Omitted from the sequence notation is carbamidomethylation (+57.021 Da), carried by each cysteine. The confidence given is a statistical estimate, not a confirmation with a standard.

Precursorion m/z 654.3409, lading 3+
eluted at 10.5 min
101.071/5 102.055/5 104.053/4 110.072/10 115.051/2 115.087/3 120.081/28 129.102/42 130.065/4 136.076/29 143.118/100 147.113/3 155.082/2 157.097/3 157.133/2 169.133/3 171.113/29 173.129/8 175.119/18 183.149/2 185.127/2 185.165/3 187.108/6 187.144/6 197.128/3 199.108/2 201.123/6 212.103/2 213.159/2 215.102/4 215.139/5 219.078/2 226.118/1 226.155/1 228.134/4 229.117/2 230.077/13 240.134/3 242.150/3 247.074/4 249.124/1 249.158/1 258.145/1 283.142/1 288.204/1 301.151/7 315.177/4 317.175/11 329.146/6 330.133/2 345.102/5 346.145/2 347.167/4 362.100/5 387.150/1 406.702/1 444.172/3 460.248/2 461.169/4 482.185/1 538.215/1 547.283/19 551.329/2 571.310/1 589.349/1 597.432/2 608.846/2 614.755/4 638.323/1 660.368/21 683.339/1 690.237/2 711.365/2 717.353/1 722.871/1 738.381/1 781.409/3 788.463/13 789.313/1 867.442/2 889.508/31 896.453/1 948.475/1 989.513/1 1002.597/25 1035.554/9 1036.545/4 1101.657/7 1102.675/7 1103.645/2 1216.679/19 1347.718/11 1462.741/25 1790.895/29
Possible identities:
  AVGGDVDMDVLTKISLGDR (prob. 99%)
Theoretical neutral mass: 1959.9935 Da | Precursor error: +3.7 ppm | Cleavages seen: 15 of 18 | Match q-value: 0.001 | Protein match: Collagen alpha-2(VI) chain (Col6a2, Q02788)
Fragment annotation: 104.053 -> imm(M), 115.051 -> internal GG, 129.102 -> internal VG-28, 143.118 -> a2, 157.097 -> internal VG, 171.113 -> b2, 173.129 -> internal IS-28, 175.119 -> y1, 185.165 -> internal VL-28, 187.108 -> internal DV-28, 187.144 -> internal LT-28, 197.128 -> internal LT-18, 201.123 -> internal IS, 213.159 -> internal VL, 215.102 -> internal DV, 215.139 -> internal LT, 219.078 -> internal DM-28, 228.134 -> b3, 230.077 -> internal GGD, 240.134 -> internal SLG-18, 247.074 -> internal DM, 258.145 -> internal SLG, 329.146 -> internal VGGD, 346.145 -> internal VDM, 347.167 -> y3, 362.100 -> internal DMD, 387.150 -> internal GDVD, 460.248 -> y4, 461.169 -> internal DVDM, 547.283 -> y5, 551.329 -> y10(2+), 608.846 -> y11(2+), 660.368 -> y6, 722.871 -> y13-18(2+), 781.409 -> y14(2+), 788.463 -> y7, 867.442 -> y16(2+), 889.508 -> y8, 1002.597 -> y9, 1101.657 -> y10, 1216.679 -> y11, 1347.718 -> y12, 1462.741 -> y13, 1790.895 -> y17

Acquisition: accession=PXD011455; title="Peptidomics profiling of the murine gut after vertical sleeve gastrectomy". In terms of species, the sample is from Mus musculus. The sample: extract: 80% acetonitrile supernatant, HLB solid phase extraction, reduced and alkylated peptides. The samples were not digested with a protease. Instrument used: Q Exactive.